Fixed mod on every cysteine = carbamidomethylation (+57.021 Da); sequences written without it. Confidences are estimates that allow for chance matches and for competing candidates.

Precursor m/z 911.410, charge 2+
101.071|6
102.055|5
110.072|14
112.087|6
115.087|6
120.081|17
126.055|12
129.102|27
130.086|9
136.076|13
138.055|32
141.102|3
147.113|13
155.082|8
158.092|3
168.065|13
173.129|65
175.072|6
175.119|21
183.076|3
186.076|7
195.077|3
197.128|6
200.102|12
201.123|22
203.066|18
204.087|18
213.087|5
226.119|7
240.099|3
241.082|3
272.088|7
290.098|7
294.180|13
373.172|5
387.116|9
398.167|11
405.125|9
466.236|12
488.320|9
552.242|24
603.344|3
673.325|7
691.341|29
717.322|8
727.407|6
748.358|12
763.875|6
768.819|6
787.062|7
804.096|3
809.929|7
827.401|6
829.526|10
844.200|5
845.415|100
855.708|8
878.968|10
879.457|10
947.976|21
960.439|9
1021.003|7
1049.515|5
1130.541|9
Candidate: SISDSDSGLDPGPGAGDFK
ID confidence: high
Mods: none | Formula: C76H116N20O32 | Calculated monoisotopic mass: 1820.8065 Da | Bond coverage: 9 of 18 | Protein match: Rho GTPase-activating protein 45 (ARHGAP45, Q92619) | Location: 623-641 | Taxon: Homo sapiens | Measured neutral mass: 1820.805 Da
Annotated peaks: 120.08 imm(F); 129.10 y1-H2O; 130.09 y1-NH3; 147.11 y1; 155.08 int. PG; 173.13 a2; 175.07 int. SD-CO; 201.12 b2; 203.07 int. SD; 213.09 int. DP; 226.12 int. PGA; 272.09 int. SDS-H2O; 290.10 int. SDS; 294.18 y2; 373.17 int. DSGL; 398.17 int. PGAGD; 405.13 int. SDSD; 466.24 y4; 673.33 y7-H2O; 691.34 y7; 748.36 y8; 827.40 y9-H2O; 845.42 y9; 960.44 y10; 1130.54 y12

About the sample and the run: This sample is of Homo sapiens origin. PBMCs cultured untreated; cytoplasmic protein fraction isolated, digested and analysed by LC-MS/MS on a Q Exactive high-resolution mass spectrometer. Sample conditions: material: peripheral blood mononuclear cells; treatment: untreated control; extract: cytoplasmic proteins; method: LC-MS/MS, Q Exactive. The spectra were recorded with HCD fragmentation.